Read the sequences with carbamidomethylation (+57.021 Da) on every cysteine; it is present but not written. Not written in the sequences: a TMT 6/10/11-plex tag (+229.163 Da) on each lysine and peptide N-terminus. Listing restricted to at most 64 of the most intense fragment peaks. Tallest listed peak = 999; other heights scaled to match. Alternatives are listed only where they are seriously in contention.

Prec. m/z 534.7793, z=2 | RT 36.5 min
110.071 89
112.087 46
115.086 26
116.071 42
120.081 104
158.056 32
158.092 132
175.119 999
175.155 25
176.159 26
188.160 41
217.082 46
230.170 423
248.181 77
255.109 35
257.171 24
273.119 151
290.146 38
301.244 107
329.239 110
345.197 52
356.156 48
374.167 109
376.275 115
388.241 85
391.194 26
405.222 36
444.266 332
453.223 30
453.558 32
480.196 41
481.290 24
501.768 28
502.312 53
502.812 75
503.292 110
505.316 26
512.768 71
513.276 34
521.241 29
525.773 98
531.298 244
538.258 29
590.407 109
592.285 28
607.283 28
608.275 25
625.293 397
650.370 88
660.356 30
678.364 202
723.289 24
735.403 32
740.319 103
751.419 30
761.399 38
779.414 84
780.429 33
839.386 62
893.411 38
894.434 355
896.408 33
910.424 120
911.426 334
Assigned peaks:
  175.119 y1
  290.146 y2
  391.194 y3
  538.258 y4
  625.293 y5
  740.319 y6
  329.239 b1
  444.266 b2
  531.298 b3
  678.364 b4
  779.414 b5
  894.434 b6
  158.092 y1-NH3
  273.119 y2-NH3
  374.167 y3-NH3
  521.241 y4-NH3
  607.283 y5-H2O
  723.289 y6-NH3
  660.356 b4-H2O
  761.399 b5-H2O
  301.244 a1
  650.370 a4
  751.419 a5
  525.773 p-H2O²⁺
  217.082 int TD
  112.087 Imm-R-NH3
  120.081 Imm-F
  230.170 tag ion
Best candidate: VDSFTDR, very high
Formula: C43[13C]4H74N11[15N]O16; Matched intensity: 68%; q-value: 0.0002

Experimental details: Species listed for the study: Homo sapiens and Mus musculus. The sample: method: TMT isobaric labelling, high pH reversed-phase fractionation, nanoLC-MS/MS DDA; fraction: fraction 7. enzyme=trypsin. For these spectra the fragmentation method was HCD.